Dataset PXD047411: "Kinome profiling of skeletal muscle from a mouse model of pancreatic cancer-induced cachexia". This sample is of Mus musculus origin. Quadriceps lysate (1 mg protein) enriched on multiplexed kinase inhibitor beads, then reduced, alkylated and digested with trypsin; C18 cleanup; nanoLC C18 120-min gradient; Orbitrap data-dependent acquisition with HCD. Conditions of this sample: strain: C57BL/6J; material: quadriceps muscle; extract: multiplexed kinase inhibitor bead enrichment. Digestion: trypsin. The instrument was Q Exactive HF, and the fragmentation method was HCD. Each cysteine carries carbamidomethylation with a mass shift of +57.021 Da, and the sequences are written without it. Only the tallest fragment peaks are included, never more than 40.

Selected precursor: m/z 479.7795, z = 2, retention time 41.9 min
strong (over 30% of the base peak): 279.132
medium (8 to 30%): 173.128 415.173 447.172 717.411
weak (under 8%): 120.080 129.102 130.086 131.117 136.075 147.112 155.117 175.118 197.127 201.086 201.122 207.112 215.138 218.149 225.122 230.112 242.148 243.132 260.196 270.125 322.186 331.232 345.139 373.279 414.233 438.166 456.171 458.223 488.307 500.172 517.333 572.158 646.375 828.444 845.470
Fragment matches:
717.411 y6
147.112 y1
129.102 y1-H2O
828.444 y7-NH3
130.086 y1-NH3
242.148 b2
225.122 b2-NH3
414.233 y7-H2O²⁺
260.196 y2
845.470 y7
488.307 y4
373.279 y3
Candidate: LQTQDIIK
Match probability: 0.90
Chemical formula: C42H75N11O14; Theoretical neutral mass: 957.5495 Da; Share of listed intensity explained: 16%; Bond coverage: 6 of 7; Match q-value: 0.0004; Source protein: Delta(3,5)-Delta(2,4)-dienoyl-CoA isomerase, mitochondrial (Ech1, O35459); Position in protein: 301-308; Species: Mus musculus; Measured neutral mass: 957.544 Da; Peptide ends: one end was not made by the enzyme; Residues whose order the peaks leave open: T3-Q4